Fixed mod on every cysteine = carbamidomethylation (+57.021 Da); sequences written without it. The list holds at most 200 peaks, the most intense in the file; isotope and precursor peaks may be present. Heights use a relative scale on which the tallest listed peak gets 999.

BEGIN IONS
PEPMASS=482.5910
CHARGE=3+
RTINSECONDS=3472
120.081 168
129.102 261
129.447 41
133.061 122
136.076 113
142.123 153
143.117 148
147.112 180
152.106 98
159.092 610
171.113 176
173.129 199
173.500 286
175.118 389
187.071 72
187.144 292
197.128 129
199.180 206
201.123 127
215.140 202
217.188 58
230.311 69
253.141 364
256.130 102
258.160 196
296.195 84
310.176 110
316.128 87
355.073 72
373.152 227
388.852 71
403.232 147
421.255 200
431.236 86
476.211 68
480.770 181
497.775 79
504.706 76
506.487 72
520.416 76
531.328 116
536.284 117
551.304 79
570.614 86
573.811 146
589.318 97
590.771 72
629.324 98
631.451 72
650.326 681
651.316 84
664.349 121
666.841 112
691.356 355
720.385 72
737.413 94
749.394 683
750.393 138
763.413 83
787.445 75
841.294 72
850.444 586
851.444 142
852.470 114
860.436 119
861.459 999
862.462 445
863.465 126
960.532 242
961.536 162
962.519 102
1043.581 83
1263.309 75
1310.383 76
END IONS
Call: LGEWVGLCKIDR
Confidence: firm, 99%
Other contenders: none found
Theoretical neutral mass: 1444.7497 Da
Intensity explained: 36%
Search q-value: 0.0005
Protein's organism: Mus musculus
Neutral mass: 1444.751 Da
Residues whose order the peaks leave open: G6-L7, I10-D11
Interpreted peaks:
- 143.117: a2
- 159.092: imm(W)
- 171.113: b2
- 175.118: y1
- 373.152: int GEW
- 403.232: y3
- 431.236: y7^2
- 480.770: y8^2
- 531.328: y4
- 573.811: y9^2
- 629.324: y10-H2O^2
- 666.841: y11^2
- 691.356: y5
- 861.459: y7
- 862.462: y7 iso1
- 863.465: y7 iso2
- 960.532: y8
- 961.536: y8 iso1
Apparently also in the isolation window: LTVNDFVR, 2+, precursor 482.27. Ions: b2 215.140, y3 421.255, y4 536.284, y5 650.326, y6 749.394, y7 850.444

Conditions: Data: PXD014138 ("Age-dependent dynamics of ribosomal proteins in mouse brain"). Organism: Mus musculus. Experimental condition: strain: CD-1 IGS. The protein sample was treated with trypsin for digestion. Source instrument: Orbitrap Fusion.